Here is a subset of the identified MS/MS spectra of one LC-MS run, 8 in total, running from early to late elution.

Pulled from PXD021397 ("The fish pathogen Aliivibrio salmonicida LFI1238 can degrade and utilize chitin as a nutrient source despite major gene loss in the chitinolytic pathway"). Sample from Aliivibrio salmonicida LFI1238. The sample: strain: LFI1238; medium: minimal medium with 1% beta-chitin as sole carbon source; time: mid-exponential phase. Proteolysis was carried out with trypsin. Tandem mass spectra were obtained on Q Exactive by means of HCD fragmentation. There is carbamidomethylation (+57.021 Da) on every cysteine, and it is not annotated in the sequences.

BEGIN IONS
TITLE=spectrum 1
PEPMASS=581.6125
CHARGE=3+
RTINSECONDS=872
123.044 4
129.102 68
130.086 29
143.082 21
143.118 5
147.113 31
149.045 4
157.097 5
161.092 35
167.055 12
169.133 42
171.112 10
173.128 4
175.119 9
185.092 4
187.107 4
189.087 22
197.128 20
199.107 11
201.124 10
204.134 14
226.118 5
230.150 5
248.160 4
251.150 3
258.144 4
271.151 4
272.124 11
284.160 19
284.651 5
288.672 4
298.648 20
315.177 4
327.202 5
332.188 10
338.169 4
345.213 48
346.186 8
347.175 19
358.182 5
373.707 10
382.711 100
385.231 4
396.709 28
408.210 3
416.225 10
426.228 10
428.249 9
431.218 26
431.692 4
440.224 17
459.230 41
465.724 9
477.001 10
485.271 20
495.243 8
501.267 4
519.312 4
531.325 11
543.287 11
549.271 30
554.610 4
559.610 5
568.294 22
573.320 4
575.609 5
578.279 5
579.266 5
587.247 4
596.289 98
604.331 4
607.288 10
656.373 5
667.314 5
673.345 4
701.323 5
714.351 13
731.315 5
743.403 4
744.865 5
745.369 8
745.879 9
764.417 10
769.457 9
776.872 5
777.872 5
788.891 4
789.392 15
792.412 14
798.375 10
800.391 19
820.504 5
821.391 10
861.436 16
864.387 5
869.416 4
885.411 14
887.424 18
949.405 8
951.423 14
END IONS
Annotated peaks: 129.10 y1-18, 130.09 y1-17, 147.11 y1, 157.10 internal SP-28, 161.09 a2, 169.13 internal PV-28, 171.11 internal PT-28, 185.09 internal SP, 187.11 internal VS, 189.09 b2, 197.13 internal PV, 199.11 internal PT, 230.15 y2-18, 248.16 y2, 271.15 internal GGR, 284.16 internal PVS, 298.65 b6^2, 327.20 y3-18, 338.17 b7-18^2, 345.21 y3, 347.18 b7^2, 358.18 internal SGGR, 396.71 b8^2, 408.21 internal GGRH, 428.25 y4-64, 431.22 b9-18^2, 440.22 b9^2, 459.23 b5, 485.27 y5-64, 549.27 y5, 568.29 a6, 575.61 p-18^3, 578.28 b6-18, 579.27 b6-17, 596.29 b6, 745.88 y14-64^2, 764.42 a8, 777.87 y14^2, 789.39 y15-64^2, 792.41 b8, 800.39 y7-64, 821.39 y15^2, 861.44 b9-18, 864.39 y7, 887.42 y8-64, 951.42 y8
Peptide: TSGGRHPVSPW[+31.9898]GM[+15.9949]PTK, fairly confident
Share of listed intensity explained: 64%

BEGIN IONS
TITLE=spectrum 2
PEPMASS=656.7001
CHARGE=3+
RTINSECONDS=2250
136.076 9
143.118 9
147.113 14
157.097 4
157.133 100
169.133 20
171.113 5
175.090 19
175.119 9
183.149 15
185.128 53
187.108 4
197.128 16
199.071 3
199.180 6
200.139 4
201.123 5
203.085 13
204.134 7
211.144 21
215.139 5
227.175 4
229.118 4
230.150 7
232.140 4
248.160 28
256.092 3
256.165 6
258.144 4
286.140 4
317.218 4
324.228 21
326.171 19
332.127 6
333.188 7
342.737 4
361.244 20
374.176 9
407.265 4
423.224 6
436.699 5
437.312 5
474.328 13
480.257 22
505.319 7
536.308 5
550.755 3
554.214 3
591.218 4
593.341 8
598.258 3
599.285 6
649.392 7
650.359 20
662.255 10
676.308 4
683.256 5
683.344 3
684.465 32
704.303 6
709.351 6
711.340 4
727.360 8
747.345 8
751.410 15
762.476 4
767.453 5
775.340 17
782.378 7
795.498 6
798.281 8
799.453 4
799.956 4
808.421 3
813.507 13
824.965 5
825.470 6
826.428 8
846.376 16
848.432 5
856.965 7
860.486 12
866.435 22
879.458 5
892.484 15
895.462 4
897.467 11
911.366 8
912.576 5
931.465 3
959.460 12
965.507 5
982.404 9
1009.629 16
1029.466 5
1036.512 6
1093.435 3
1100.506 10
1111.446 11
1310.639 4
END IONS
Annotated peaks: 147.11 y1, 157.13 a2, 185.13 b2, 230.15 y2-18, 248.16 y2, 256.17 b3, 324.23 internal PII, 326.17 internal DIP, 342.74 y6^2, 361.24 y3, 423.22 internal PVEP, 437.31 internal PIII, 474.33 y4, 505.32 y9^2, 536.31 internal PVEPI, 649.39 internal PVEPII, 684.47 y6, 767.45 y14-64^2, 782.38 b8-64, 795.50 y7-18, 799.45 y14^2, 799.96 y14^2 M+1, 813.51 y7, 824.97 y15-64^2, 825.47 y15-64^2 M+1, 846.38 b8, 856.97 y15^2, 860.49 y16-64^2, 892.48 y16^2, 895.46 b9-64, 912.58 y8, 931.47 a9, 959.46 b9, 1009.63 y9
Peptide: ALAN[+0.9840]GM[+15.9949]RDIPVEPIIITK, fairly confident
Share of listed intensity explained: 49%

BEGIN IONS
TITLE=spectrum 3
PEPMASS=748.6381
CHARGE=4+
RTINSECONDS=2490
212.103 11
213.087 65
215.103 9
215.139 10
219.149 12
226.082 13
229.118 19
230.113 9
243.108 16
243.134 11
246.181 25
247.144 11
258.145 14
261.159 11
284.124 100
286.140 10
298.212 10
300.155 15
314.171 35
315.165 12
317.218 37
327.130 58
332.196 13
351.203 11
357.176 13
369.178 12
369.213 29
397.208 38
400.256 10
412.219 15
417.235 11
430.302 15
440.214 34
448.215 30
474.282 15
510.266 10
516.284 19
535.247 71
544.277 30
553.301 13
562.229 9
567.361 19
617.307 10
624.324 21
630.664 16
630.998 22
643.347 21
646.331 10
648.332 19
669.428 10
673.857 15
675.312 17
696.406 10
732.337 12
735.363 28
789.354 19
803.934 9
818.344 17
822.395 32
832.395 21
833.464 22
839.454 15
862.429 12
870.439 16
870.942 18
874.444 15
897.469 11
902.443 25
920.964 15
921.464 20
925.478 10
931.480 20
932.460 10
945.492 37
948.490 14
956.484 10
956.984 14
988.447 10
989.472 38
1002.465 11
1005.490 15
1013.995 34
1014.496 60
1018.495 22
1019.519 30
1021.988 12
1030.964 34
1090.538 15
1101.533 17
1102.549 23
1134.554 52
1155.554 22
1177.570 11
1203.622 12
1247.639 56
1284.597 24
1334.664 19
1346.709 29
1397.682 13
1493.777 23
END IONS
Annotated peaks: 246.18 y2, 258.15 b3, 284.12 internal PDA, 286.14 internal N[+0.9840]GL, 300.16 internal DAL, 315.17 b4, 317.22 y3, 332.20 internal ALF, 397.21 internal LPDA, 417.24 y7^2, 430.30 y4, 510.27 y9^2, 544.28 internal PDALF, 567.36 y5, 624.32 y11^2, 630.66 y17^3, 631.00 y17^3 M+1, 643.35 internal PDALFV, 673.86 y12^2, 696.41 y6, 803.93 y14^2, 833.46 y7, 839.45 y15^2, 925.48 b10-64, 945.49 y17^2, 948.49 y8, 989.47 b10, 1019.52 y9, 1102.55 b11, 1134.55 y10, 1247.64 y11, 1346.71 y12, 1493.78 y13
Peptide: SLGGIKNM[+15.9949]N[+0.9840]GLPDALFVIDADHEHIAVK, fairly confident / SLGGIKN[+0.9840]M[+15.9949]NGLPDALFVIDADHEHIAVK, doubtful
Share of listed intensity explained: 39%

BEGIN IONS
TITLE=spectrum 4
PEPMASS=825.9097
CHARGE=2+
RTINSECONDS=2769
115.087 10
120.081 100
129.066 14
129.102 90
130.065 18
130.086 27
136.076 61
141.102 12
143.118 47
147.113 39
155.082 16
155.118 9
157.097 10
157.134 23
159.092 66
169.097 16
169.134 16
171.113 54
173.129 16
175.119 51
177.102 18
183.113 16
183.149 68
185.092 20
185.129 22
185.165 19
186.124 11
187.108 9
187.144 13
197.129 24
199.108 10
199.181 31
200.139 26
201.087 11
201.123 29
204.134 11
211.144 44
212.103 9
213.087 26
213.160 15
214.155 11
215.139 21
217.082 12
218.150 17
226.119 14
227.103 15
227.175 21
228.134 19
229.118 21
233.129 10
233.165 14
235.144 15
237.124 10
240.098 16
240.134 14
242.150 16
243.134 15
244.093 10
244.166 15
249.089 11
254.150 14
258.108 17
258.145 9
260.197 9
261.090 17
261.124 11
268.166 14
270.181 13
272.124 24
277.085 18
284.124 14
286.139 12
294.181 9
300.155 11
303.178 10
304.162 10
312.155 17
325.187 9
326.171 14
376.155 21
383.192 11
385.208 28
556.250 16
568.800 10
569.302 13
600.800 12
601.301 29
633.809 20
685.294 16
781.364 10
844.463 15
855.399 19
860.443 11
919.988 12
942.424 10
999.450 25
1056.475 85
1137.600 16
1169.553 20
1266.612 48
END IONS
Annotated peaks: 136.08 Imm-Y, 143.12 a2, 159.09 Imm-W, 171.11 b2, 175.12 y1, 228.13 internal LGG, 240.13 internal SGI-18, 258.15 internal SGI, 268.17 internal PLG, 270.18 b3, 272.12 internal GVD, 300.16 internal GIE, 312.16 internal VDP, 325.19 internal PLGG, 326.17 internal DPL, 383.19 internal DPLG, 385.21 b4, 556.25 y3, 633.81 y11^2, 685.29 y4, 855.40 y6, 942.42 y7, 999.45 y8, 1056.48 y9, 1169.55 y10, 1266.61 y11
Peptide: LGVDPLGGSGIEYW[+31.9898]R, fairly confident
Share of listed intensity explained: 34%

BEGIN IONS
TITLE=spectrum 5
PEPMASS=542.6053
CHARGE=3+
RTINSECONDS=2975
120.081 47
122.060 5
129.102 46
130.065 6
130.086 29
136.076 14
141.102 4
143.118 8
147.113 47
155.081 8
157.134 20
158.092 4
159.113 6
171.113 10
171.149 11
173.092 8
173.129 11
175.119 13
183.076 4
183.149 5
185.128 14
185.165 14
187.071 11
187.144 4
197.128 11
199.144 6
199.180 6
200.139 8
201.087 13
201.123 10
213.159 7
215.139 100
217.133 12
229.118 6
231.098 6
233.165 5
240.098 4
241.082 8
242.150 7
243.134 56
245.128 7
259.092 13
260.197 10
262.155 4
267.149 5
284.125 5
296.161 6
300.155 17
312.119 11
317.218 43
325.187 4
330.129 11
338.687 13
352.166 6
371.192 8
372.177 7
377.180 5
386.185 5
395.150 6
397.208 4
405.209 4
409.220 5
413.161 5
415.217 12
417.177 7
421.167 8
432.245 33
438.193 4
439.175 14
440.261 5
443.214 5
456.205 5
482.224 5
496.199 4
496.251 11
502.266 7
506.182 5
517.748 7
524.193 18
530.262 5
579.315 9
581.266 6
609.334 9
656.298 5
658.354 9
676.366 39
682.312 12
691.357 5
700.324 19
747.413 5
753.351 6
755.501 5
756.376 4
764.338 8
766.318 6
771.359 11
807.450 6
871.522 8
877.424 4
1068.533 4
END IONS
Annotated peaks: 120.08 Imm-F, 129.10 y1-18, 130.09 y1-17, 147.11 y1, 159.11 y3^2, 187.07 b2, 260.20 y2, 300.16 b3, 317.22 y3, 386.19 internal QAW, 397.21 b4, 415.22 y4-17, 432.25 y4
Peptide: Q[+0.9840]GIPHFQAWQDGLK, fairly confident
Share of listed intensity explained: 27%

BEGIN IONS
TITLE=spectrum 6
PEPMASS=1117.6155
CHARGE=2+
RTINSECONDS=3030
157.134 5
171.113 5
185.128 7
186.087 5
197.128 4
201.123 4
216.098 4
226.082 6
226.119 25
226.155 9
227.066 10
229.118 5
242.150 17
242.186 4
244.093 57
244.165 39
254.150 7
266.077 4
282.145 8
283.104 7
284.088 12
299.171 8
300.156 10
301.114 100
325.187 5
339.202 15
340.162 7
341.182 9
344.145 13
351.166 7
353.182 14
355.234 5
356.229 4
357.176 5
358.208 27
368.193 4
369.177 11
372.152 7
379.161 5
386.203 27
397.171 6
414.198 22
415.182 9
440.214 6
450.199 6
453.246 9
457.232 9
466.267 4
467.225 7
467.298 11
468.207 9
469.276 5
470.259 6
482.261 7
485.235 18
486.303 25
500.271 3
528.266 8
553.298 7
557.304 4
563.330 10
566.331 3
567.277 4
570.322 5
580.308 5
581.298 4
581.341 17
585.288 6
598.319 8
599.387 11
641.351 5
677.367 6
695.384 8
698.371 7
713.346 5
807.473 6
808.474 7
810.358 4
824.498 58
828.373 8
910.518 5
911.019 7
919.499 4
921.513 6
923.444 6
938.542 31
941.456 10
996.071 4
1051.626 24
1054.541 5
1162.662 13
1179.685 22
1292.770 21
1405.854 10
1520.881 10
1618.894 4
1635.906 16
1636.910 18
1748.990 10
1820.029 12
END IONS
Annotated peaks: 157.13 internal IA-28, 171.11 internal GI, 185.13 internal IA, 186.09 internal QG, 201.12 internal LD-28, 216.10 a2, 226.08 b2-18, 226.12 internal PQ, 226.16 y2-18, 227.07 b2-17, 229.12 internal LD, 242.15 internal LQ, 242.19 internal IK, 244.09 b2, 244.17 y2, 283.10 b3-18, 284.09 b3-17, 299.17 internal QGI, 300.16 internal ALD, 301.11 b3, 325.19 internal LNP, 339.20 internal PQI, 340.16 internal NPQ, 341.18 y3-17, 344.15 internal LDD, 355.23 internal LLQ, 356.23 internal IKN, 358.21 y3, 386.20 a4, 397.17 b4-17, 414.20 b4, 415.18 internal ALDD, 453.25 internal QLNP, 457.23 internal LDDL, 467.23 b5-18, 467.30 internal PQIK, 468.21 b5-17, 469.28 y4-17, 470.26 internal DLLQ, 485.24 b5, 486.30 y4, 570.32 a6, 580.31 b6-18, 581.30 b6-17, 581.34 internal PQIKN, 598.32 b6, 599.39 y5, 713.35 b7, 807.47 y7-17, 808.47 y7-17 M+1, 810.36 b8-18, 824.50 y7, 828.37 b8, 910.52 y16^2, 911.02 y16^2 M+1, 921.51 y8-17, 923.44 b9-18, 938.54 y8, 941.46 b9, 1051.63 y9, 1054.54 b10, 1162.66 y10-17, 1179.69 y10, 1292.77 y11, 1405.85 y12, 1520.88 y13, 1635.91 y14, 1636.91 y14 M+1, 1748.99 y15, 1820.03 y16
Peptide: DQGIALDDLLQLNPQIKNPK isolated at M+1, confident
Share of listed intensity explained: 84%

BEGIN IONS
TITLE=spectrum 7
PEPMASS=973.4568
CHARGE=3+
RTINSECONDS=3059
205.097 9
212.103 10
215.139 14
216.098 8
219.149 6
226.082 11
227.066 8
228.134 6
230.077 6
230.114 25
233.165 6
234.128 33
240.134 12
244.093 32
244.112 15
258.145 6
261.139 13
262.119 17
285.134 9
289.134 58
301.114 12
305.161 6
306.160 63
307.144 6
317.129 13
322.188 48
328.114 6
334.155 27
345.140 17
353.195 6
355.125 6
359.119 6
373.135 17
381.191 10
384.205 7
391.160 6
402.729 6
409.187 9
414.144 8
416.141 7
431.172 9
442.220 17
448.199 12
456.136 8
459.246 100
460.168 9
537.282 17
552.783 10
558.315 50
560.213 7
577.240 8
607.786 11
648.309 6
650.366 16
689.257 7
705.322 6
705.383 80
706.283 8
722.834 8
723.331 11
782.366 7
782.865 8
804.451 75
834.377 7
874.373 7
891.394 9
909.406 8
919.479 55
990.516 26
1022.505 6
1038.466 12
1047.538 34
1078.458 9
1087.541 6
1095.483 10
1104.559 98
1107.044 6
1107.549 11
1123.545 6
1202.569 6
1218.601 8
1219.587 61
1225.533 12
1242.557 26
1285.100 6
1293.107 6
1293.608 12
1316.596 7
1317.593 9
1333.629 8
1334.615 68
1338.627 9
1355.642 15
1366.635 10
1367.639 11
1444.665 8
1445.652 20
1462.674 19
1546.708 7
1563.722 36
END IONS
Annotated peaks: 205.10 internal GF, 212.10 internal TQ-18, 215.14 internal IT, 216.10 internal NE-28, 226.08 internal NE-18, 230.08 internal N[+0.9840]GG, 230.11 internal TQ, 240.13 internal EK-18, 244.09 internal NE, 258.15 internal EK, 262.12 internal FN, 285.13 internal HF, 301.11 internal N[+0.9840]GGA, 305.16 y2-17, 306.16 a2, 322.19 y2, 334.16 b2, 345.14 internal TQD, 353.20 y5^2, 355.13 internal NEE-18, 359.12 internal QDN[+0.9840], 373.14 internal NEE, 384.21 internal FVH, 391.16 internal FNE, 402.73 y6^2, 409.19 internal GFGF, 416.14 internal QDN[+0.9840]G, 431.17 b3-17, 442.22 y3-17, 448.20 b3, 459.25 y3, 460.17 internal TQDN[+0.9840], 552.78 y10^2, 558.32 y4, 560.21 b4-17, 577.24 b4, 689.26 b5-17, 705.38 y5, 706.28 b5, 722.83 y13-18^2, 723.33 y13-17^2, 782.37 y14^2, 782.87 y14^2 M+1, 804.45 y6, 834.38 b6, 874.37 b7-17, 891.39 b7, 919.48 y7, 990.52 y8, 1038.47 b8, 1047.54 y9, 1078.46 b9-17, 1087.54 y10-17, 1095.48 b9, 1104.56 y10, 1107.04 y20^2, 1107.55 y20^2 M+1, 1202.57 y11-17, 1219.59 y11, 1225.53 b10-17, 1242.56 b10, 1293.11 y23^2, 1293.61 y23^2 M+1, 1316.60 y12-18, 1317.59 y12-17, 1334.62 y12, 1338.63 b11-17, 1355.64 b11, 1366.64 y24^2, 1444.67 y13-18, 1445.65 y13-17, 1462.67 y13, 1563.72 y14
Peptide: WFNEEKGFGFITQDN[+0.9840]GGADVFVHFR, confident
Share of listed intensity explained: 82%

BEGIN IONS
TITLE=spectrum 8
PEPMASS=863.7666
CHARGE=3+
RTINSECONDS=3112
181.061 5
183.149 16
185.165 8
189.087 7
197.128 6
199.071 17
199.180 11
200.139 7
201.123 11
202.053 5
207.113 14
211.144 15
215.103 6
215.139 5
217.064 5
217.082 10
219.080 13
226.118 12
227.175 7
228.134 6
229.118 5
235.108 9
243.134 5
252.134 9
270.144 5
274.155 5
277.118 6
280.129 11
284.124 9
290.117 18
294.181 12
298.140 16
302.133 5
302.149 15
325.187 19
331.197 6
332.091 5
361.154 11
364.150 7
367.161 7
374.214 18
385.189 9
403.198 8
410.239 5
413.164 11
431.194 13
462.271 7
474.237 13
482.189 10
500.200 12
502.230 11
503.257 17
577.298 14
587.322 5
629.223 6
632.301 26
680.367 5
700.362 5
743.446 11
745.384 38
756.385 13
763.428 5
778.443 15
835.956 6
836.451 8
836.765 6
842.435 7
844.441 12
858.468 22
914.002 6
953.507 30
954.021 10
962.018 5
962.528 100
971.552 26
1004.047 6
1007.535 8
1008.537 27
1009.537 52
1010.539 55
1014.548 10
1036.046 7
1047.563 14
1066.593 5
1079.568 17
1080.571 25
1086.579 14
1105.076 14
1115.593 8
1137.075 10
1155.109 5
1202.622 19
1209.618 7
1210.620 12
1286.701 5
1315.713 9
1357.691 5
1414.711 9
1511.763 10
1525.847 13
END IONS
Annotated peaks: 189.09 a2, 199.07 b2-18, 217.08 b2, 252.13 y4^2, 284.12 internal SVD-18, 298.14 b3-18, 302.13 internal SVD, 374.21 y3, 413.16 b4-18, 500.20 b5-18, 503.26 y4, 632.30 y5, 745.38 y6, 778.44 y13^2, 835.96 y14^2, 836.45 y14^2 M+1, 858.47 y7, 914.00 y16^2, 954.02 y17-17^2, 962.53 y17^2, 971.55 y8, 1004.05 y18-64^2, 1036.05 y18^2, 1047.56 y19-64^2, 1079.57 y19^2, 1086.58 y9, 1105.08 y20-64^2, 1137.08 y20^2, 1286.70 y11
Peptide: ESVDSM[+15.9949]PGVDRLSIDLLLEEAQR isolated at M+1, confident
Share of listed intensity explained: 38%